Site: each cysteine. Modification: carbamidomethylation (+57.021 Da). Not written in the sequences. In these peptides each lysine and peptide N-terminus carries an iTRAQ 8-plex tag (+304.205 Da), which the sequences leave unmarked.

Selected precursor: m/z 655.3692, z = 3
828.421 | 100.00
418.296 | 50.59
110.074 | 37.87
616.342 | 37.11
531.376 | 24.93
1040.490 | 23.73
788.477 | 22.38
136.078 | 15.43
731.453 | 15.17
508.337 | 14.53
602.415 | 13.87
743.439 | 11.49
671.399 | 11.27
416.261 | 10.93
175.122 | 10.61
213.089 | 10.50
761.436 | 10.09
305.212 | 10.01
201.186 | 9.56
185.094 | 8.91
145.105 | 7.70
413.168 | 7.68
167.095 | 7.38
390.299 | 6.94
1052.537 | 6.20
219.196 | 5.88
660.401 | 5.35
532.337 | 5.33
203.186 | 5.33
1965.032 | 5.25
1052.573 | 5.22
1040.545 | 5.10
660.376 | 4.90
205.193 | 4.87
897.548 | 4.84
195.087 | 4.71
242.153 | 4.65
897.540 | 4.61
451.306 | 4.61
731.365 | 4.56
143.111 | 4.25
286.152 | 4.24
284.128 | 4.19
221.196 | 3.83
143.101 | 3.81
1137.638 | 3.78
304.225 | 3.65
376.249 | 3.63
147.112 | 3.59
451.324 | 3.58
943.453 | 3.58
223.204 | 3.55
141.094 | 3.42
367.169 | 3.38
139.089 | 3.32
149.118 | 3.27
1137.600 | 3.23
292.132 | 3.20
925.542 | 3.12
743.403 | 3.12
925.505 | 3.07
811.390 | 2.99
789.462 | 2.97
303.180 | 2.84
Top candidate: INQTYQLQYGK - 99%
Mods: only the fixed ones
Formula: C75[13C]14H142N22[15N]2O25
Theoretical neutral mass: 1963.0988 Da
Error: -6.6 ppm
Explained intensity: 23%
Source protein: Annexin (ANXA5, A0ABI7ZFW7)
Organism: Felis catus
Neutral mass: 1963.086 Da
Order taken from the database: Y5-Q6, L7-Q8
Identified fragments:
828.421 | 100.00 [?]
418.296 | 50.59 [b1]
110.074 | 37.87 [?]
616.342 | 37.11 [?]
531.376 | 24.93 [?]
1040.490 | 23.73 [?]
788.477 | 22.38 [?]
136.078 | 15.43 [imm(Y)]
731.453 | 15.17 [?]
508.337 | 14.53 [y2]
602.415 | 13.87 [?]
743.439 | 11.49 [b4-H2O]
671.399 | 11.27 [y3]
416.261 | 10.93 [?]
175.122 | 10.61 [?]
213.089 | 10.50 [?]
761.436 | 10.09 [b4]
305.212 | 10.01 [intact tag]
201.186 | 9.56 [?]
185.094 | 8.91 [?]
145.105 | 7.70 [?]
413.168 | 7.68 [?]
167.095 | 7.38 [?]
390.299 | 6.94 [a1]
1052.537 | 6.20 [?]
219.196 | 5.88 [?]
660.401 | 5.35 [b3]
532.337 | 5.33 [b2]
203.186 | 5.33 [?]
1965.032 | 5.25 [?]
1052.573 | 5.22 [b6]
1040.545 | 5.10 [?]
660.376 | 4.90 [?]
205.193 | 4.87 [?]
897.548 | 4.84 [?]
195.087 | 4.71 [?]
242.153 | 4.65 [?]
897.540 | 4.61 [?]
451.306 | 4.61 [?]
731.365 | 4.56 [?]
143.111 | 4.25 [?]
286.152 | 4.24 [?]
284.128 | 4.19 [?]
221.196 | 3.83 [?]
143.101 | 3.81 [?]
1137.638 | 3.78 [?]
304.225 | 3.65 [?]
376.249 | 3.63 [?]
147.112 | 3.59 [?]
451.324 | 3.58 [y1]
943.453 | 3.58 [?]
223.204 | 3.55 [?]
141.094 | 3.42 [?]
367.169 | 3.38 [?]
139.089 | 3.32 [?]
149.118 | 3.27 [?]
1137.600 | 3.23 [?]
292.132 | 3.20 [?]
925.542 | 3.12 [?]
743.403 | 3.12 [?]
925.505 | 3.07 [?]
811.390 | 2.99 [?]
789.462 | 2.97 [?]
303.180 | 2.84 [?]

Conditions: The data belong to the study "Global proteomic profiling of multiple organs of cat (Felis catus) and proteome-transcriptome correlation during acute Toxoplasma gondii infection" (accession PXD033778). The sample was obtained from Felis catus. The sample: time: 7 days post-infection. Enzymatic digestion was performed using trypsin. Instrument | TripleTOF 5600.